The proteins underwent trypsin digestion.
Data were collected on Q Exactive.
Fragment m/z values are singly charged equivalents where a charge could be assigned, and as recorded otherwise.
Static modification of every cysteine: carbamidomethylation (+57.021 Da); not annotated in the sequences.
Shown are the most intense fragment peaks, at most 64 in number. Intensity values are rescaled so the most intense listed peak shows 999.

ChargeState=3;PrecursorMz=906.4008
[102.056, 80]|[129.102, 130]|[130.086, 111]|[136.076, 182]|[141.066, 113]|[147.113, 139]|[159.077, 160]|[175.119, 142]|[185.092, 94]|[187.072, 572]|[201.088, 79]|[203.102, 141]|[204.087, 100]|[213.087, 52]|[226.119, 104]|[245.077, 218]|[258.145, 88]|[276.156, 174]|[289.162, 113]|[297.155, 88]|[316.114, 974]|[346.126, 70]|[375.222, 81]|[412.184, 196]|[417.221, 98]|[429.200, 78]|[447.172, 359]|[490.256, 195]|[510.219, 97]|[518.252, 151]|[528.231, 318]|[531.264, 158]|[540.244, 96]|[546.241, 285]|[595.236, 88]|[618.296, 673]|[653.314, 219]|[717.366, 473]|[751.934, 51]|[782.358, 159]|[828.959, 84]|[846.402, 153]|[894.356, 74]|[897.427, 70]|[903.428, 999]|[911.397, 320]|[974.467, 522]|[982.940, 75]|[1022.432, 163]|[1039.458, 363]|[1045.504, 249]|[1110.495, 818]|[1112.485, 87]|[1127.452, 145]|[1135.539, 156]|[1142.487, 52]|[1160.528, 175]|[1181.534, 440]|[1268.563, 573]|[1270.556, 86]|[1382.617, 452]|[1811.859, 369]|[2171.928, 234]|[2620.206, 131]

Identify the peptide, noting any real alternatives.
  TTEDVPQADGAGAGSAEDAAGEVSNGANR - 0.99

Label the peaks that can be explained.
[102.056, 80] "imm(E)"|[129.102, 130] "unknown"|[130.086, 111] "unknown"|[136.076, 182] "unknown"|[141.066, 113] "unknown"|[147.113, 139] "unknown"|[159.077, 160] "unknown"|[175.119, 142] "y1"|[185.092, 94] "b2-H2O"|[187.072, 572] "unknown"|[201.088, 79] "unknown"|[203.102, 141] "b2"|[204.087, 100] "unknown"|[213.087, 52] "unknown"|[226.119, 104] "unknown"|[245.077, 218] "unknown"|[258.145, 88] "unknown"|[276.156, 174] "unknown"|[289.162, 113] "y2"|[297.155, 88] "int. PQA"|[316.114, 974] "int. AED"|[346.126, 70] "int. TED"|[375.222, 81] "unknown"|[412.184, 196] "int. PQAD"|[417.221, 98] "y4"|[429.200, 78] "unknown"|[447.172, 359] "b4"|[490.256, 195] "unknown"|[510.219, 97] "unknown"|[518.252, 151] "unknown"|[528.231, 318] "b5-H2O"|[531.264, 158] "y5"|[540.244, 96] "int. PQADGA"|[546.241, 285] "b5"|[595.236, 88] "unknown"|[618.296, 673] "y6"|[653.314, 219] "unknown"|[717.366, 473] "y7"|[751.934, 51] "unknown"|[782.358, 159] "unknown"|[828.959, 84] "unknown"|[846.402, 153] "y8"|[894.356, 74] "unknown"|[897.427, 70] "unknown"|[903.428, 999] "y9"|[911.397, 320] "unknown"|[974.467, 522] "y10"|[982.940, 75] "unknown"|[1022.432, 163] "unknown"|[1039.458, 363] "unknown"|[1045.504, 249] "y11"|[1110.495, 818] "unknown"|[1112.485, 87] "unknown"|[1127.452, 145] "unknown"|[1135.539, 156] "unknown"|[1142.487, 52] "b12"|[1160.528, 175] "y12"|[1181.534, 440] "unknown"|[1268.563, 573] "unknown"|[1270.556, 86] "b14"|[1382.617, 452] "unknown"|[1811.859, 369] "unknown"|[2171.928, 234] "unknown"|[2620.206, 131] "unknown"

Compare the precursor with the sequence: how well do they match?
m/z (calc) = 906.4009; error = -0.1 ppm.

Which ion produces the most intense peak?
m/z 903.428 corresponds to y9, i.e. the last 9 residues (GEVSNGANR), charge 1+.